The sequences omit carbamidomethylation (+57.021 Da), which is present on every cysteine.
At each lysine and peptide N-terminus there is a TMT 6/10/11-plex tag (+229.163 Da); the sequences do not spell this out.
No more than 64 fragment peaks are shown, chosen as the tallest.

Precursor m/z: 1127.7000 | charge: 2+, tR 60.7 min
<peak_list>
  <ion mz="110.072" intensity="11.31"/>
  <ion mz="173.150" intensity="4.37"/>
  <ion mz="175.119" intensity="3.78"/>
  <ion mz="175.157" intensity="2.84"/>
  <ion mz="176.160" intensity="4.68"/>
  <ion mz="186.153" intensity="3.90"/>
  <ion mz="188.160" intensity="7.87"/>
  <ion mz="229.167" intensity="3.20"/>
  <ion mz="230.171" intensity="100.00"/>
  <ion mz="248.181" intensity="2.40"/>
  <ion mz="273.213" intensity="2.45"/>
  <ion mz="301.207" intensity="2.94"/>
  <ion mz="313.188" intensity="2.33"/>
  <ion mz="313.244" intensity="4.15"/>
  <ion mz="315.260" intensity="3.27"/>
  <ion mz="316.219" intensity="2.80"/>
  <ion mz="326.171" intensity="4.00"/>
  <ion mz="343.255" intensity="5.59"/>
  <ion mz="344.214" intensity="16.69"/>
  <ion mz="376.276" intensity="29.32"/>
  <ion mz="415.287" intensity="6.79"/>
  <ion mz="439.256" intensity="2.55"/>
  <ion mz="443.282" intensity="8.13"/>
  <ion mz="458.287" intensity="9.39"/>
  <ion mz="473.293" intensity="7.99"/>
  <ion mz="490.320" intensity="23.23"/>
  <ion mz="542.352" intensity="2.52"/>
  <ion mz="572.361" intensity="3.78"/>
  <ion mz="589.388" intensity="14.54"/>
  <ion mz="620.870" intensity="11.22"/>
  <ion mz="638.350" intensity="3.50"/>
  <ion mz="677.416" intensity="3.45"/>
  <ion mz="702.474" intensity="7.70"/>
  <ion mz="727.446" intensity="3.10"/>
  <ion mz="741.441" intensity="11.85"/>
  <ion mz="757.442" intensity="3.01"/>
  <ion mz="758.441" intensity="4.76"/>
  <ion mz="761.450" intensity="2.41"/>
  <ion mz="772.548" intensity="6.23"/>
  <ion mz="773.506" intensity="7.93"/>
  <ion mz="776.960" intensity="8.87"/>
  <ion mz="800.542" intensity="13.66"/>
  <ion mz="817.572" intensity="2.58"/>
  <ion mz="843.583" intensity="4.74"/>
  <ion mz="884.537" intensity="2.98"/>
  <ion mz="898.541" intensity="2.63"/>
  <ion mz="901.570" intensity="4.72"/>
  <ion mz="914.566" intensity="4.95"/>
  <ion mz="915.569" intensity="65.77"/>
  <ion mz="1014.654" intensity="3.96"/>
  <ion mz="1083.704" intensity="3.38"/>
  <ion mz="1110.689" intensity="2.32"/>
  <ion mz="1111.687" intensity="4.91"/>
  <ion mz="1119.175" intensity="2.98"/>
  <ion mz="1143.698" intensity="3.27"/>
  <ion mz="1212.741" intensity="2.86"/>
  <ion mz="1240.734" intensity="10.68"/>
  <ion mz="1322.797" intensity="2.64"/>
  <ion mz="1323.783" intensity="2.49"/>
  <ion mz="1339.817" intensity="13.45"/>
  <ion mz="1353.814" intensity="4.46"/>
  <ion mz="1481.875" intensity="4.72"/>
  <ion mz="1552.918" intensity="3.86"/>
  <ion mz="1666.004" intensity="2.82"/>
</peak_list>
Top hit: NVKDPVEIQALVNK
Reliability: firm
Mass error: +8.4 ppm
Matched intensity: 80%
Protein match: LYR motif-containing protein 4 (Lyrm4, Q8K215)
Observed mass: 2253.385 Da
Order not shown by the fragments: P5-V6
Peak annotations:
  230.171 whole tag
  915.569 b(4)
  376.276 y(1)
  490.320 y(2)
  344.214 b(1)
  589.388 y(3)
  800.542 b(3)
  1339.817 y(10)
  741.441 b(9)++
  620.870 b(7)++
  1240.734 b(7)
  776.960 b(10)++
  443.282 b(2)
  473.293 y(2)-NH3
  773.506 y(5)
  702.474 y(4)
  415.287 a(2)
  772.548 a(3)
  1111.687 b(6)
  1481.875 b(9)
  901.570 y(6)
  1353.814 b(8)
  326.171 int PVE
  1014.654 y(7)
  1552.918 b(10)
  572.361 int VKD
  638.350 int PVEIQA
  677.416 b(8)++
  1143.698 y(8)
  884.537 y(6)-NH3
  1119.175 p-NH3++
  1212.741 a(7)
  1666.004 b(11)
  316.219 a(1)
  1322.797 y(10)-NH3
  898.541 b(4)-NH3
  439.256 int PVEI
  313.188 int IQA

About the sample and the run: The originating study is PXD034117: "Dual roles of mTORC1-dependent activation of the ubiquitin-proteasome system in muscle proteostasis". The sample was sourced from Mus musculus. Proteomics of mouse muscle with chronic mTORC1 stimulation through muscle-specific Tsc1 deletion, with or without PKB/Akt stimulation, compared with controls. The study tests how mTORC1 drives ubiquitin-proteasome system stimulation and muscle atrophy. Sample details: material: skeletal muscle. The proteins were cleaved with trypsin. The experiment used Q Exactive HF as its mass spectrometer.